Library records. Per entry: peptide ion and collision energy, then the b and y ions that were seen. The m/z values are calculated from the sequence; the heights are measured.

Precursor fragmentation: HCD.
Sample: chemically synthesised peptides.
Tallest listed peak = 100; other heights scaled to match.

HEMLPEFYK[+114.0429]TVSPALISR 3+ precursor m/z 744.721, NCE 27
- 175.119 (3) y1+
- 262.151 (8) y2+
- 267.109 (21) b2+
- 328.708 (5) y6++
- 369.168 (2) b6++
- 372.224 (2) y7++
- 375.235 (6) y3+
- 398.149 (12) b3+
- 442.702 (2) b7++
- 472.282 (1) y9++
- 488.319 (3) y4+
- 511.233 (52) b4+
- 559.356 (3) y5+
- 593.351 (20) y10++
- 608.286 (3) b5+
- 645.303 (7) b9++
- 656.409 (68) y6+
- 674.883 (11) y11++
- 695.827 (7) b10++
- 737.329 (28) b6+
- 743.441 (100) y7+
- 748.417 (4) y12++
- 788.877 (6) b12++
- 842.509 (55) y8+
- 861.465 (21) y14++
- 884.397 (42) b7+
- 918.007 (2) y15++
- 929.464 (2) b15++
- 943.557 (90) y9+
- 983.527 (3) y16++
- 1047.460 (37) b8+
- 1048.048 (4) y17++
- 1185.695 (11) y10+
- 1289.598 (3) b9+
- 1348.758 (4) y11+
- 1489.714 (1) b11+

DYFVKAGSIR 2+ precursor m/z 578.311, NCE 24
- 175.119 (11) y1+
- 279.098 (45) b2+
- 288.203 (1) y2+
- 316.198 (6) y6++
- 365.732 (11) y7++
- 375.235 (5) y3+
- 426.166 (89) b3+
- 432.257 (35) y4+
- 439.266 (93) y8++
- 503.294 (81) y5+
- 520.798 (95) y9++
- 525.234 (34) b4+
- 631.389 (100) y6+
- 653.329 (5) b5+
- 724.366 (18) b6+
- 730.457 (55) y7+
- 781.388 (2) b7+
- 877.525 (21) y8+
- 981.504 (2) b9+

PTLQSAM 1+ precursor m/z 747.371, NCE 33
- 150.058 (29) y1+
- 199.108 (86) b2+
- 221.095 (12) y2+
- 308.127 (11) y3+
- 312.192 (60) b3+
- 436.186 (26) y4+
- 440.250 (100) b4+
- 527.282 (34) b5+
- 598.320 (15) b6+

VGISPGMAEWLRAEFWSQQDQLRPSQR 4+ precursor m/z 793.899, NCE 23
- 157.097 (5) b2+
- 270.181 (10) b3+
- 357.213 (19) b4+
- 442.757 (5) y7++
- 764.884 (3) y12++
- 777.730 (2) y18+++
- 820.744 (2) y19+++
- 838.419 (2) y13++
- 844.423 (7) y20+++
- 888.103 (3) y21+++
- 907.110 (9) y22+++
- 939.461 (100) y23+++
- 968.472 (53) y24+++
- 1006.166 (5) y25+++
- 1025.174 (16) y26+++

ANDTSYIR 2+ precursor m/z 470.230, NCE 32
- 175.119 (30) y1+
- 186.087 (37) b2+
- 288.203 (16) y2+
- 301.114 (11) b3+
- 402.162 (2) b4+
- 451.266 (32) y3+
- 538.298 (100) y4+
- 639.346 (66) y5+
- 754.373 (87) y6+
- 868.416 (9) y7+

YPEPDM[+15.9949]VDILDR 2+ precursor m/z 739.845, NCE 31
- 175.119 (31) y1+
- 261.123 (51) b2+
- 290.146 (8) y2+
- 390.166 (51) b3+
- 403.230 (15) y3+
- 496.740 (1) y8++
- 516.314 (34) y4+
- 545.266 (94) y9++
- 602.246 (5) b5+
- 609.787 (2) y10++
- 631.341 (29) y5+
- 658.314 (49) y11++
- 730.409 (16) y6+
- 749.281 (2) b6+
- 877.445 (14) y7+
- 963.376 (5) b8+
- 992.472 (12) y8+
- 1076.460 (1) b9+
- 1089.525 (100) y9+
- 1218.567 (21) y10+
- 1304.572 (2) b11+
- 1315.620 (3) y11+